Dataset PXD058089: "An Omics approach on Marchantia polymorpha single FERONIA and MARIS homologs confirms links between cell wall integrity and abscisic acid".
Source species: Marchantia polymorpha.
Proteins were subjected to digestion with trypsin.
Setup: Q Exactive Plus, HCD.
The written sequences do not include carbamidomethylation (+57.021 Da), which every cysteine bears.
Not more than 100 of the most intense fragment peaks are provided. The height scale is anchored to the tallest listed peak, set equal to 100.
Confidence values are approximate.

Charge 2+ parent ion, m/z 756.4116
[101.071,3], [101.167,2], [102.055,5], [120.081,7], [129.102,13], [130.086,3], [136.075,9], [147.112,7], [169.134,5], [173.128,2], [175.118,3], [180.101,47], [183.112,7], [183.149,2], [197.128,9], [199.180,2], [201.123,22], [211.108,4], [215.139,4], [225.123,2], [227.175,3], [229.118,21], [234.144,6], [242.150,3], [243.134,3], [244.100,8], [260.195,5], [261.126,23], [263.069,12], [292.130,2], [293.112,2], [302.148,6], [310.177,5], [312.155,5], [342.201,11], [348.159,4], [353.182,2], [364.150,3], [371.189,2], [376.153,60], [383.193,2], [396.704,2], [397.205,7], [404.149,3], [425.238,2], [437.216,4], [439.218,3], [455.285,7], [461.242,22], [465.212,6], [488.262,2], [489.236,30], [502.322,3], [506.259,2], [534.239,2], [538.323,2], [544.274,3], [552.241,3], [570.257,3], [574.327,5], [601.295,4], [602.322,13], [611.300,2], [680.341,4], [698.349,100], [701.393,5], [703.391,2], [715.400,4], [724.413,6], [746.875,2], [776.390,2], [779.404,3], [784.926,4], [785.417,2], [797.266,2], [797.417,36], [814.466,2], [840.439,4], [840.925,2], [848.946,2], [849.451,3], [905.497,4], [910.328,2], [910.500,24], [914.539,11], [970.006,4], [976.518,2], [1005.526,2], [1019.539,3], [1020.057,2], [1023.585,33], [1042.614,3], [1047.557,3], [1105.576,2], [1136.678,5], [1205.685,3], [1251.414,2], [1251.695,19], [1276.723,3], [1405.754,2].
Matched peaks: 147.112 y(1) +K, 234.144 y(2) +S, 397.205 y(3) +Y, 544.274 y(4) +F, 601.295 y(5) +G, 698.349 y(6) +P, 797.417 y(7) +V, 910.500 y(8) +I, 1023.585 y(9) +L, 1136.678 y(10) +I, 1251.695 y(11) +D, 261.126 b(2) +IM[Oxidation], 376.153 b(3) +D, 489.236 b(4) +I, 602.322 b(5) +L, 715.400 b(6) +I, 814.466 b(7) +V, 129.102 y(1)-H2O, 130.086 y(1)-NH3, 680.341 y(6)-H2O, 779.404 y(7)-H2O, 197.128 b(2)-CH4SO, 312.155 b(3)-CH4SO, 425.238 b(4)-CH4SO, 538.323 b(5)-CH4SO, 348.159 a(3), 461.242 a(4), 574.327 a(5), 724.413 p-CH4SO++, 199.180 IL-CO internal, 201.123 DI-CO internal, 227.175 IL internal, 229.118 DI internal, 263.069 M[Oxidation]D internal, 302.148 PGF internal, 342.201 DIL internal, 455.285 DILI internal, 465.212 PGFY internal, 552.241 PGFYS internal, 120.081 imm F, 136.075 imm Y
Peptide: IM[Oxidation]DILIVPGFYSK
Confidence: 0.99
Modifications: oxidation on M2
Molecular formula: C72H114N14O19S
Bonds covered: 11 of 12
Measured neutral mass: 1510.809 Da
Order taken from the database: I1-M2